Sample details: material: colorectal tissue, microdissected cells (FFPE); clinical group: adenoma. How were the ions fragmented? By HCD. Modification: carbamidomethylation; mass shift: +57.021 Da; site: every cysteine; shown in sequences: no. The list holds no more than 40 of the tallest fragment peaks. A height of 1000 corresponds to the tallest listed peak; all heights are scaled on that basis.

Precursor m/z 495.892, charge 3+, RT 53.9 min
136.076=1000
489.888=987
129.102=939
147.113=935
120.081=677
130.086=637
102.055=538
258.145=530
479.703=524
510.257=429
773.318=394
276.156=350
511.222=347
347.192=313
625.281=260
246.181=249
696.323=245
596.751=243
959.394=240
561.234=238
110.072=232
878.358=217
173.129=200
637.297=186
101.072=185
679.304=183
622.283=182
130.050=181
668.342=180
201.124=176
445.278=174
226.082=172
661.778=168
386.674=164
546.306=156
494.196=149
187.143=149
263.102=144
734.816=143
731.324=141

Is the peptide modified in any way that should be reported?
No reportable modification.

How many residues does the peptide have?
12 amino acid residues.

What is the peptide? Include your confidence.
1. QNERFDADYAEK | 99%

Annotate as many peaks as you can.
a1 (101.07); immonium E (102.06); immonium F (120.08); y1-H2O (129.10); y1-NH3 (130.09); immonium Y (136.08); y1 (147.11); b2-NH3 (226.08); y2-H2O (258.15); internal FD (263.10); y2 (276.16); y3 (347.19); b6-H2O++ (386.67); parent-H2O+++ (489.89); y4 (510.26); b4-NH3 (511.22); b9-H2O++ (561.23); b10-H2O++ (596.75); y10++ (622.28); y5 (625.28); y11++ (679.30); y6 (696.32); b6-NH3 (773.32); b8-NH3 (959.39)

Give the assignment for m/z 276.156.
The peak at m/z 276.156 belongs to y2, i.e. the last 2 residues (EK), charge 1+.

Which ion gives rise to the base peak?
It is immonium Y at m/z 136.076: the immonium ion of tyrosine.

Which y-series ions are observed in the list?
y1, y2, y3, y4, y5, y6, y10 and y11.

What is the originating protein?
Sulfotransferase 1A1 (SULT1A1, P50225), residues 272 to 283; the same sequence is also encoded elsewhere (other genes: 2).